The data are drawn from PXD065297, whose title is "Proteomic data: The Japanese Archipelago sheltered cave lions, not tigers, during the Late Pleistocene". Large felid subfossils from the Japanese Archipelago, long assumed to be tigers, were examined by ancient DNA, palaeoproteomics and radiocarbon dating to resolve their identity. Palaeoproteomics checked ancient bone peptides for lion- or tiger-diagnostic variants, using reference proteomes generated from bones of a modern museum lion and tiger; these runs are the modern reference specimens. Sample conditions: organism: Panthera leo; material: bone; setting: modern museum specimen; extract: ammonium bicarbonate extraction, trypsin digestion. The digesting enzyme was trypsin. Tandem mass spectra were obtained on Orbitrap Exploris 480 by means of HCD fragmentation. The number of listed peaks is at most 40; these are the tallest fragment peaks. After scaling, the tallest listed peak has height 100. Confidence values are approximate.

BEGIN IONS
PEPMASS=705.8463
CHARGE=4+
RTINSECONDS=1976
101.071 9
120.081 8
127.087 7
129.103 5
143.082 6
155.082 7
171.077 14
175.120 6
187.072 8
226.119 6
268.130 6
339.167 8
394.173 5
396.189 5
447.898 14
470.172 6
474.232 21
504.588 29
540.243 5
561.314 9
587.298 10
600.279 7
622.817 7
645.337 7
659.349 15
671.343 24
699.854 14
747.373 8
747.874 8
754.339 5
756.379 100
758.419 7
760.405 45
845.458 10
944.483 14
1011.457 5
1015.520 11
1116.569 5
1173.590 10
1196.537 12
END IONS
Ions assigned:
175.120  y1 +R
474.232  y4 +P[+15.9949]GE
659.349  y6 +GK
758.419  y7 +V
944.483  y9 +GE
1015.520  y10 +A
1116.569  y11 +T
1173.590  y12 +G
587.298  y12++
622.817  y13++ +A
671.343  y14++ +P
447.898  y14+++
699.854  y15++ +G
756.379  y16++ +P[+15.9949]
504.588  y16+++
187.072  b2 +GE
540.243  b6
1011.457  b11
1196.537  b13 +QG
747.373  y16-H2O++
127.087  int. GP-CO
143.082  int. P[+15.9949]G-CO
155.082  int. GP
171.077  int. P[+15.9949]G
226.119  int. GPA
268.130  int. GPP[+15.9949]
339.167  int. AGPP[+15.9949]
396.189  int. P[+15.9949]GPAG
600.279  int. PP[+15.9949]GFQG
101.071  imm Q
120.081  imm F
747.874  y16-H2O++ iso1
Interpretation: GEQGPAGPP[+15.9949]GFQGLP[+15.9949]GPAGTAGEVGKP[+15.9949]GER, medium, 65%
Precursor neutral mass: 2819.356 Da